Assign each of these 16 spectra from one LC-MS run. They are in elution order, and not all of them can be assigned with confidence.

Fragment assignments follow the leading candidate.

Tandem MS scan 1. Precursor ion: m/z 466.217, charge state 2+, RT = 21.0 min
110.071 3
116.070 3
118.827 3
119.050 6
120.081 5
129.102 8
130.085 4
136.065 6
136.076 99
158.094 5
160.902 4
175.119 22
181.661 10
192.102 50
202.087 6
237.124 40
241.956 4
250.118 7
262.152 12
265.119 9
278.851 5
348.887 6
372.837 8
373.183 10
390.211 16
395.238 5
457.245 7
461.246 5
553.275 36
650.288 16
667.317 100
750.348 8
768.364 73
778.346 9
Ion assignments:
y1 +R	175.119
y2 +S	262.152
y3 +Q	390.211
y4 +Y	553.275
y5 +N	667.317
y6 +T	768.364
b2 +YT	265.119
y1-NH3	158.094
y3-NH3	373.183
y5-NH3	650.288
y6-H2O	750.348
a2	237.124
imm. Y	136.076
Interpretation: YTNYQSR
Chance of being right: 99%
Calculated mass: 930.4195 Da
Observed mass: 930.419 Da

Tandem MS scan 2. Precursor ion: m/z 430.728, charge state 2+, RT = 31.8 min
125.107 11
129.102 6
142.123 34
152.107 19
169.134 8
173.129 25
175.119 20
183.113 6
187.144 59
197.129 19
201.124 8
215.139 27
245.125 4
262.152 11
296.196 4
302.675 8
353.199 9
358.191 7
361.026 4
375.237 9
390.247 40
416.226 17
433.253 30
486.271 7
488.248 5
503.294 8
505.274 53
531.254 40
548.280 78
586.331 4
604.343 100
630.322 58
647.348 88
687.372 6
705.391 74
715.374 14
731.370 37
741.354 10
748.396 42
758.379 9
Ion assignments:
y1 +R	175.119
y3 +TV	375.237
y4 +Q	503.294
y4-NH3	486.271
Interpretation: EDLQTVR
Chance of being right: 90%
Calculated mass: 859.4399 Da
Observed mass: 859.441 Da

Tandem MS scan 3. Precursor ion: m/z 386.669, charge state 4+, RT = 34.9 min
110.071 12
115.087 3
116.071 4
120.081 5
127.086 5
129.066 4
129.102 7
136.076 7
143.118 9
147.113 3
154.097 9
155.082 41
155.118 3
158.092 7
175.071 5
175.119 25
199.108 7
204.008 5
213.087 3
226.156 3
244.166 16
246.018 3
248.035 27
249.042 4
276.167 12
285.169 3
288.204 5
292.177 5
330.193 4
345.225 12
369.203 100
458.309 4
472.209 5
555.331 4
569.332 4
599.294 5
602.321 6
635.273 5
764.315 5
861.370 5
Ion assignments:
y1 +R	175.119
y3 +C(+57.02)H	472.209
y4 +Y	635.273
y5 +E	764.315
y6 +P	861.370
y1-NH3	158.092
imm. H	110.071
imm. Y	136.076
Interpretation: GGSHLC(+57.02)APEYC(+57.02)HR
Chance of being right: 90%
Calculated mass: 1542.6456 Da
Observed mass: 1542.647 Da

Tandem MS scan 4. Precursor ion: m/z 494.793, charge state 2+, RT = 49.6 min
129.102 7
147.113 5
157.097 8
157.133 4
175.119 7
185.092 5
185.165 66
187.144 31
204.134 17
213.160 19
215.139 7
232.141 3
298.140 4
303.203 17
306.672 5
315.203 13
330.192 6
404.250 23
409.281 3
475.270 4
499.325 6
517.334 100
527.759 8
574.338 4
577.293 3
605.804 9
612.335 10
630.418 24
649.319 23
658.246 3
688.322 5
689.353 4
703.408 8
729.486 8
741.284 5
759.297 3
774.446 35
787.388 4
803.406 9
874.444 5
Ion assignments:
y1 +R	175.119
y7	703.408
y8 +A	774.446
b2 +TI	215.139
a2	187.144
Interpretation: TIAGATVISR
Chance of being right: 90%
Calculated mass: 987.5713 Da
Observed mass: 987.571 Da
Probably co-isolated: EFHDETLPAEPAK (3+, m/z 495.24): y1 147.113, y3 315.203, y6 612.335, b5 658.246, b6 759.297

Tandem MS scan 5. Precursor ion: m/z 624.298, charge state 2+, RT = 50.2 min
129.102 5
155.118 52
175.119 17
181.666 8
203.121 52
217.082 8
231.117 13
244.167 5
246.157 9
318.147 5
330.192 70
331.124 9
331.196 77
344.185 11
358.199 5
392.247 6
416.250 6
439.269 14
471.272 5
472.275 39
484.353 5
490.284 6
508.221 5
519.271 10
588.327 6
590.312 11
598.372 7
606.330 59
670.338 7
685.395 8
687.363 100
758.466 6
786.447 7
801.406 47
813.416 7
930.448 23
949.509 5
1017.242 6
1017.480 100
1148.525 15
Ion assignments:
y1 +R	175.119
y2 +A	246.157
y4 +C(+57.02)I	519.271
y5 +A	590.312
y6 +P	687.363
y6^2	344.185
y7 +N	801.406
y8 +E	930.448
y9 +S	1017.480
y10 +M	1148.525
b2 +VM	231.117
b3 +S	318.147
y6-NH3	670.338
a2	203.121
int. SE	217.082
int. SEN	331.124
Interpretation: VMSENPAC(+57.02)IAR
Chance of being right: 99%
Calculated mass: 1246.5798 Da
Observed mass: 1246.581 Da

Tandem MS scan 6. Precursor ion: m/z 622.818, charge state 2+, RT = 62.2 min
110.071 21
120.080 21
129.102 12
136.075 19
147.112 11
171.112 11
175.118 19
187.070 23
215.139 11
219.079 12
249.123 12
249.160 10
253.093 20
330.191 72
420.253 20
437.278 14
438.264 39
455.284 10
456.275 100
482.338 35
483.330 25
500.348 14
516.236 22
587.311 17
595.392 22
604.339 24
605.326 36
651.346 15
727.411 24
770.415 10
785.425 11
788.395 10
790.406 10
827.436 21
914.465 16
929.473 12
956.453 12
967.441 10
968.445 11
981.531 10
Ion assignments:
y1 +K	147.112
b2 +HD	253.093
b8	956.453
y1-H2O	129.102
imm. H	110.071
imm. F	120.080
Interpretation: HDFQTLVDAAK
Chance of being right: 90%
Calculated mass: 1243.6197 Da
Observed mass: 1243.621 Da

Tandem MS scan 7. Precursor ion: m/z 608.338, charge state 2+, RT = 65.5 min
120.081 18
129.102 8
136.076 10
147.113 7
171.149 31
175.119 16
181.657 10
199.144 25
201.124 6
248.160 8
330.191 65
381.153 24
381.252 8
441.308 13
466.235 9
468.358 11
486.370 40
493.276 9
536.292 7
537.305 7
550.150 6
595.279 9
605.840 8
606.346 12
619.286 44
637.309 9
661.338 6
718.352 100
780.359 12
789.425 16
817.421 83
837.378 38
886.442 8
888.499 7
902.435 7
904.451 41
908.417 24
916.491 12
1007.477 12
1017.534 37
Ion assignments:
y1 +R	175.119
y6	661.338
y7 +G	718.352
y8 +V	817.421
y9 +S	904.451
y10 +L	1017.534
b2 +VV	199.144
y9-H2O	886.442
b4-H2O	381.252
a2	171.149
int. LS	201.124
Interpretation: VVLSVGSNLGDR
Chance of being right: 99%
Calculated mass: 1214.6619 Da
Observed mass: 1214.661 Da
Probably co-isolated: AREFDVVVAGGQESMTK (3+, m/z 608.64): y1 147.113, y2 248.160, y4 466.235, y5 595.279, b5 619.286, y7 780.359, y8 837.378, y9 908.417, b8 916.491

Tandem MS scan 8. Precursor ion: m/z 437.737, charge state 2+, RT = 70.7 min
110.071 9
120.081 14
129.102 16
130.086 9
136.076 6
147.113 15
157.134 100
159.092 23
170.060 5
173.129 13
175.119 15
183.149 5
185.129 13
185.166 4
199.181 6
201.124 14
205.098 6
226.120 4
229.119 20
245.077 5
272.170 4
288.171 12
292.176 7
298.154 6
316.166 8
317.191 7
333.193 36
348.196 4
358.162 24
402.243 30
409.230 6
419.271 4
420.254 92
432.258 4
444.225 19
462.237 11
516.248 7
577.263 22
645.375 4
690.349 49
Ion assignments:
y1 +K	147.113
y2 +W	333.193
y3 +E	462.237
y4 +D	577.263
y5 +L	690.349
b2 +AI	185.129
y1-H2O	129.102
y1-NH3	130.086
y2-NH3	316.166
y3-H2O	444.225
a2	157.134
int. LD-CO	201.124
int. LD	229.119
int. DE	245.077
int. LDE	358.162
imm. W	159.092
Interpretation: AILDEWK
Chance of being right: 99%
Calculated mass: 873.4596 Da
Observed mass: 873.459 Da

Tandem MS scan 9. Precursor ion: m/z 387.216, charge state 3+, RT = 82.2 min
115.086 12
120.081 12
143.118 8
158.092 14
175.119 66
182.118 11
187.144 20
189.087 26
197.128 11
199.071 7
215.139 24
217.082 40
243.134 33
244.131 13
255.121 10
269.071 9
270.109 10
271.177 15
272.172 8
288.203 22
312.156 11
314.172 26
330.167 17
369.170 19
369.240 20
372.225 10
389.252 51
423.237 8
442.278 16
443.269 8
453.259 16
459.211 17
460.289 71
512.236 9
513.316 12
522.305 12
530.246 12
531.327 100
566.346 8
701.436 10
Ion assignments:
y1 +R	175.119
y2 +L	288.203
y3 +T	389.252
y4 +A	460.289
y5 +A	531.327
y7 +AV	701.436
b2 +SE	217.082
b3 +L	330.167
b4 +E	459.211
b5 +A	530.246
y1-NH3	158.092
y2-NH3	271.177
y3-NH3	372.225
y4-H2O	442.278
y5-H2O	513.316
b2-H2O	199.071
b3-H2O	312.156
b5-H2O	512.236
a2	189.087
int. TL-CO	187.144
int. TL-H2O	197.128
int. TL	215.139
int. EL	243.134
int. AAT	244.131
int. LEA	314.172
Interpretation: SELEAVAATLR
Chance of being right: 99%
Calculated mass: 1158.6245 Da
Observed mass: 1158.626 Da
Probably co-isolated: ARPQLAVTFR (3+, m/z 386.90): y3 423.237, b4 453.259, y4 522.305, b5 566.346

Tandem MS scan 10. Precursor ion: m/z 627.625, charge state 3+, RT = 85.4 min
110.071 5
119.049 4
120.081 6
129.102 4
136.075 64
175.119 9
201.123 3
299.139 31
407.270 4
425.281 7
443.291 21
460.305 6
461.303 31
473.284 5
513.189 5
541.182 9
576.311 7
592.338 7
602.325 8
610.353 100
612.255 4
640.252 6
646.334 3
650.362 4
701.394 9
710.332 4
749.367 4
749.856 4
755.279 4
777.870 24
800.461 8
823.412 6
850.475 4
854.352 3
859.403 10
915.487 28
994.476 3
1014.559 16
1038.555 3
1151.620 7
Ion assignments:
y1 +R	175.119
y4 +NLA	473.284
y5 +E	602.325
y6 +V	701.394
y7 +V	800.461
y8 +D	915.487
y9 +V	1014.559
y10 +H	1151.620
y10^2	576.311
y13^2 +GC(+57.02)E	749.367
y14^2 +G	777.870
y15^2 +Y	859.403
a2	299.139
imm. H	110.071
imm. Y	136.075
Interpretation: YYGGC(+57.02)EHVDVVENLAR
Chance of being right: 99%
Calculated mass: 1879.8523 Da
Observed mass: 1879.853 Da

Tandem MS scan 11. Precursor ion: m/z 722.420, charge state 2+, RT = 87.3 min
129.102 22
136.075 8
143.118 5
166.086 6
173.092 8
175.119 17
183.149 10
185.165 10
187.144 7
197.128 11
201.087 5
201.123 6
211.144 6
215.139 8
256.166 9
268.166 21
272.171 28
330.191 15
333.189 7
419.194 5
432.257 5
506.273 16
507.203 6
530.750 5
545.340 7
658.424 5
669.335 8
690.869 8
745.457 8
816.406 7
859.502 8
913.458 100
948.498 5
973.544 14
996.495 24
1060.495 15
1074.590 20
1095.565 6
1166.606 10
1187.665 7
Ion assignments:
y1 +R	175.119
y3 +SA	333.189
y4 +V	432.257
y5 +L	545.340
y6 +L	658.424
y7 +S	745.457
y8 +N	859.502
y9 +N	973.544
y10 +T	1074.590
y11 +L	1187.665
b3 +VGV	256.166
a2	129.102
Interpretation: VGVLTNNSLLVSAR at M+1
Chance of being right: 90%
Calculated mass: 1441.8253 Da
Observed mass: 1442.825 Da (M+1 peak)
Probably co-isolated: ITAVM(+15.99)PFYPYAR (2+, m/z 722.87): b2 215.139, y4 506.273, y5 669.335, y6 816.406, y7 913.458, y8 1060.495

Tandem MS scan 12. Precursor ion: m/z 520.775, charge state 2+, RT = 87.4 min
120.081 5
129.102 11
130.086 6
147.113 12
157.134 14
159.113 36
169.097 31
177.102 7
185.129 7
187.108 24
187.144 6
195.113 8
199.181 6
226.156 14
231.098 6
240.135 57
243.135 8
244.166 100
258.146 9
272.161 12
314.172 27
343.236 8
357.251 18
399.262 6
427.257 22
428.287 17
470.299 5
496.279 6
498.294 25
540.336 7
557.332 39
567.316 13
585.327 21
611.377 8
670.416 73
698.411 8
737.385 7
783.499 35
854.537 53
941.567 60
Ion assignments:
y1 +K	147.113
y7	737.385
y1-H2O	129.102
y1-NH3	130.086
y2-NH3	187.108
a2	177.102
imm. F	120.081
Interpretation: GFVFDVATGK
Chance of being right: 60%
Observed mass: 1039.535 Da
Probably co-isolated: VSALLEALPK (2+, m/z 520.82): y2 244.166, b3 258.146, y3 357.251, y4 428.287, y5 557.332, y6 670.416, y7 783.499, y8 854.537, y9 941.567

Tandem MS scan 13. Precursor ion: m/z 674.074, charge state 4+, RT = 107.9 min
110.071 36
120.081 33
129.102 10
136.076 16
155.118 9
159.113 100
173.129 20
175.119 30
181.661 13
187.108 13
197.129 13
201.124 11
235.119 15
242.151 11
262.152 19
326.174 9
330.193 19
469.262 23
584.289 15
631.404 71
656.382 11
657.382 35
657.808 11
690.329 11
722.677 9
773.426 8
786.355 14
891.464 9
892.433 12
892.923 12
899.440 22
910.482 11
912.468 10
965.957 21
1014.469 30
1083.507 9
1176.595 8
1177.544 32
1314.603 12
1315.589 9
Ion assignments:
y1 +R	175.119
y3 +FF	469.262
y4 +D	584.289
y6 +SD	786.355
y7 +L	899.440
y8 +D	1014.469
y10 +HY	1314.603
y10^2	657.808
y15^2	892.433
y16^2 +F	965.957
b2 +SV	187.108
b8	910.482
b21-H2O^2	1177.544
a2	159.113
int. LS-CO	173.129
int. LS	201.124
int. QL	242.151
imm. H	110.071
imm. F	120.081
imm. Y	136.076
Interpretation: SVQLTPHFGNVQAHYDLSDDFFR
Chance of being right: 90%
Calculated mass: 2692.2670 Da
Observed mass: 2692.267 Da

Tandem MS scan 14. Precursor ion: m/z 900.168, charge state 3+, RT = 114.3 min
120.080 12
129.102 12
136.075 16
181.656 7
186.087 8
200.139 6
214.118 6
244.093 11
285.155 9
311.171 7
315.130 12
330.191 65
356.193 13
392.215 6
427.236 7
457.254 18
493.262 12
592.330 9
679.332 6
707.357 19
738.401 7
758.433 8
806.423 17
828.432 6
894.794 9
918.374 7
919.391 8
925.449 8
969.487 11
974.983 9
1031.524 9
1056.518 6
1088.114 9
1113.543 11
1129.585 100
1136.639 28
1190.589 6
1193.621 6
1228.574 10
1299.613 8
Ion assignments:
y21^2	1088.114
y22^2 +P	1136.639
b3 +AAA	214.118
b4 +A	285.155
b5 +A	356.193
y1-H2O	129.102
Interpretation: AAAAAAPPPLDVMAALREPGIGVIAEVK
Chance of being right: 60%
Observed mass: 2697.482 Da
Probably co-isolated: LDDSDAATEYQVGQELTAEIFADGSYVDVTGTSK (4+, m/z 899.67): y4 392.215, y5 493.262, y6 592.330, y7 707.357, y8 806.423, b9 918.374, y9 969.487, y10 1056.518, y11 1113.543, y12 1228.574, y13 1299.613

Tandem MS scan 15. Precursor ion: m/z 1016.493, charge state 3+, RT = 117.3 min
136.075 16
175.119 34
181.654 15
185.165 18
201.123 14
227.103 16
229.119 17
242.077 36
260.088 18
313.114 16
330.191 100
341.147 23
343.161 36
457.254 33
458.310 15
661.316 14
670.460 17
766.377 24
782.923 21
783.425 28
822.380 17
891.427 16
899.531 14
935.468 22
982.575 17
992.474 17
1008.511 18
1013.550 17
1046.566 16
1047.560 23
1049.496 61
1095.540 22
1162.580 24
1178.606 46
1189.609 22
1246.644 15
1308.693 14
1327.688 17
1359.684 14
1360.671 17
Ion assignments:
y1 +R	175.119
y4 +GII	458.310
y6 +LV	670.460
y8 +ND	899.531
y9 +M(+15.99)	1046.566
y11 +YV	1308.693
b3 +DGS	260.088
b3-H2O	242.077
b4-H2O	313.114
int. PEN	341.147
int. NDL	343.161
imm. Y	136.075
Interpretation: DGSAPENPYALHMDLQYVM(+15.99)NDLVGIIR
Chance of being right: 90%
Calculated mass: 3046.4528 Da
Observed mass: 3046.457 Da

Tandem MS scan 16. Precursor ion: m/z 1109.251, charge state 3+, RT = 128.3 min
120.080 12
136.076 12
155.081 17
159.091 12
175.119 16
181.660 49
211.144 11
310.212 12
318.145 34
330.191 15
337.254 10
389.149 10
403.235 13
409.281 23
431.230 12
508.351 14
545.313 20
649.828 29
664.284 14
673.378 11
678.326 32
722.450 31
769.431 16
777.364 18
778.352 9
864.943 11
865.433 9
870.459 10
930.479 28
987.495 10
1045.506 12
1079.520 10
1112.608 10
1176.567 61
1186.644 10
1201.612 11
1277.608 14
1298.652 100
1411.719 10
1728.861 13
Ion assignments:
y1 +R	175.119
y6	673.378
y8 +QE	930.479
y9 +D	1045.506
y12 +PGV	1298.652
y12^2	649.828
y13 +L	1411.719
y16 +PGY	1728.861
y16^2	864.943
b3 +LC(+57.02)D	389.149
b6 +AFG	664.284
b7 +I	777.364
b9 +PL	987.495
int. PG	155.081
int. IP	211.144
int. PLV	310.212
int. PGY	318.145
int. PLVV	409.281
int. PGYL	431.230
int. PLVVV	508.351
imm. F	120.080
imm. Y	136.076
imm. W	159.091
Interpretation: LC(+57.02)DAFGIPLVVVVDVPGYLPGVDQEWGGVVR
Chance of being right: 90%
Calculated mass: 3324.7217 Da
Observed mass: 3324.731 Da

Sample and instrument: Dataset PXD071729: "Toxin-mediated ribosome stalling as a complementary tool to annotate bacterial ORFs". The sample comes from Mycobacterium tuberculosis H37Rv. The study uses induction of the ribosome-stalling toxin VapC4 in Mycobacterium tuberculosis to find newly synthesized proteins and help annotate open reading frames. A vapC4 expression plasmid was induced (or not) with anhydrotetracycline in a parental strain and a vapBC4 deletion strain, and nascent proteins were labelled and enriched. Enzymatic digestion was performed using trypsin. The instrument in this experiment was Orbitrap Eclipse.